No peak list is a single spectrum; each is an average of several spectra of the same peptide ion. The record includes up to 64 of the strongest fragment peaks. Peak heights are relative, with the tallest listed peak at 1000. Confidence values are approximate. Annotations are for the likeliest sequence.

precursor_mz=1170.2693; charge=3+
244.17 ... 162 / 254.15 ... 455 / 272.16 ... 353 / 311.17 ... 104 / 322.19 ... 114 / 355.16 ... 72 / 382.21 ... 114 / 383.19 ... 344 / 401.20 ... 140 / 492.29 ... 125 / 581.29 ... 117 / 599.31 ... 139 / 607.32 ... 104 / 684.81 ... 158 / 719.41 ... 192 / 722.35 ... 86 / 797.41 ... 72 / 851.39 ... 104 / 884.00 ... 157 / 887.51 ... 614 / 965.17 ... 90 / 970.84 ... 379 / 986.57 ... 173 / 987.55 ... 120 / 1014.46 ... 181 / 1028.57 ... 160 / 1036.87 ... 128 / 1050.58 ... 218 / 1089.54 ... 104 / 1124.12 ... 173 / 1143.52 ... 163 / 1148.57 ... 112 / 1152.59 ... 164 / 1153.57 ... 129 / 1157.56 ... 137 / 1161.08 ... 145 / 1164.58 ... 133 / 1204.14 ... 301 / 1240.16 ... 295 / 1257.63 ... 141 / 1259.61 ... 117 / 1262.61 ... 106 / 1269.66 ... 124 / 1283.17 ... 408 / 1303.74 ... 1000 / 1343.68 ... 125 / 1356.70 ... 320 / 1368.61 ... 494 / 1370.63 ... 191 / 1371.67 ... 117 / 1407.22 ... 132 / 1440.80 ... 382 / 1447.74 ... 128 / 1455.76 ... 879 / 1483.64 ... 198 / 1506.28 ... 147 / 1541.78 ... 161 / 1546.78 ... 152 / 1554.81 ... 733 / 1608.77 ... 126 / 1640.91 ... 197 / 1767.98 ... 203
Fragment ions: 1303.74 y11, 1440.80 y12, 1640.91 y14, 986.57 y17^2, 1050.58 y19^2, 1124.12 y20^2, 1204.14 y21^2, 1283.17 y23^2, 1356.70 y24^2, 1407.22 y25^2, 1455.76 y26^2, 1506.28 y27^2, 1554.81 y28^2, 272.16 b3, 401.20 b4, 599.31 b6, 797.41 b8, 254.15 b3-H2O, 383.19 b4-H2O, 581.29 b6-H2O, 1257.63 b24-H2O^2, 244.17 a3, 1164.58 prec-NH3^3
Likeliest peptide: GITEPTPTFSAC[+57.0215]FGAAFLSLHPTQYAEVLVKR (very likely)
Modified residues: carbamidomethylation on C12
Elemental formula: C161H246N40O46S
Calculated mass: 3507.7861 Da
Explained intensity: 52%
Bonds covered: 14 of 31
Protein match: Phosphoenolpyruvate carboxykinase (ATP) (pckA, P22259)
Protein positions: 397-428
Taxon: Escherichia coli
Order not shown by the fragments: G1-T3, S10-A11, G14-A15, A16-L18, S19-L20, P22-R32

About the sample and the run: The sample comes from Escherichia coli. Fragmentation type: HCD.